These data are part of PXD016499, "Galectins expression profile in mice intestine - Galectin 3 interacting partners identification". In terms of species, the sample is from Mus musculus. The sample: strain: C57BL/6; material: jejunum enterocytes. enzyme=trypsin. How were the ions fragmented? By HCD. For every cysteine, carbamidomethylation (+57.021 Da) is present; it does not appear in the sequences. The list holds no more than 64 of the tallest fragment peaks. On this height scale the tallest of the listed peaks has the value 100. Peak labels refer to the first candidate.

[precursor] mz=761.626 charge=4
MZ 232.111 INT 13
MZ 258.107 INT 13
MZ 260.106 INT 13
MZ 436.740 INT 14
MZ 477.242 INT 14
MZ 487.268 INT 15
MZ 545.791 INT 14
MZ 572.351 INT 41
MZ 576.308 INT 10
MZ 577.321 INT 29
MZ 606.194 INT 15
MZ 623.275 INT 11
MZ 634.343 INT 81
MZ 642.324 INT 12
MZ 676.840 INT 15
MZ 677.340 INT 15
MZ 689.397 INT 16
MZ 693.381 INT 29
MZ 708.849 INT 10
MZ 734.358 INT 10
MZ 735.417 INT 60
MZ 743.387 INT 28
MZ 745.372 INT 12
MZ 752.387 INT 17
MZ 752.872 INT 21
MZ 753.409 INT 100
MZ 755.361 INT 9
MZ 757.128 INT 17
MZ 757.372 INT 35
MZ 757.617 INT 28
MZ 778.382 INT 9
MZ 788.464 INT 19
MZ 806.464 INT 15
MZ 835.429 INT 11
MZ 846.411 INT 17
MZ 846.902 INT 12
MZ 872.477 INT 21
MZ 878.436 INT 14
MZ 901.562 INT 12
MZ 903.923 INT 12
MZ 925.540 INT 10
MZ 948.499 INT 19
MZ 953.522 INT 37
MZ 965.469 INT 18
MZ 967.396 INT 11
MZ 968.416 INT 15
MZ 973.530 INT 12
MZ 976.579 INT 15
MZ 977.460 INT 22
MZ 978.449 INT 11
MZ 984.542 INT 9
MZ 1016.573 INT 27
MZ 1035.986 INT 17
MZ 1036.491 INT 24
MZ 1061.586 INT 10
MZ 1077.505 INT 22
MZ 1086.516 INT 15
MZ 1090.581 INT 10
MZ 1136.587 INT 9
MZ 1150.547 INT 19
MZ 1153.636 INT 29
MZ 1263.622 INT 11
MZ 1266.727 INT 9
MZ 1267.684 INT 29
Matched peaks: [(735.417, "y6"), (572.351, "y5"), (953.522, "b8"), (757.372, "p-NH3++++"), (757.617, "p-NH3++++ iso1"), (743.387, "b6"), (1036.491, "b17++ iso1"), (1077.505, "b18-H2O++"), (977.460, "y16++"), (872.477, "y7"), (846.411, "y14++"), (757.128, "p-H2O++++"), (1035.986, "b17++"), (677.340, "b11++ iso1"), (1086.516, "b18++"), (676.840, "b11++"), (487.268, "y8++"), (436.740, "y7++"), (545.791, "b9++"), (745.372, "b12++"), (903.923, "y15++"), (973.530, "y8"), (734.358, "y12++"), (1090.581, "b9")]
Proposed peptide: RLGWETPLHFDHSTYTETHYGQVLR (very strong)
Elemental formula: C138H199N39O40
Monoisotopic mass: 3042.4737 Da
Intensity explained: 40%
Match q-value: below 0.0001
From protein: Myosin XVB (Myo15b, I7HPW8)
Organism: Mus musculus
Measured neutral mass: 3042.475 Da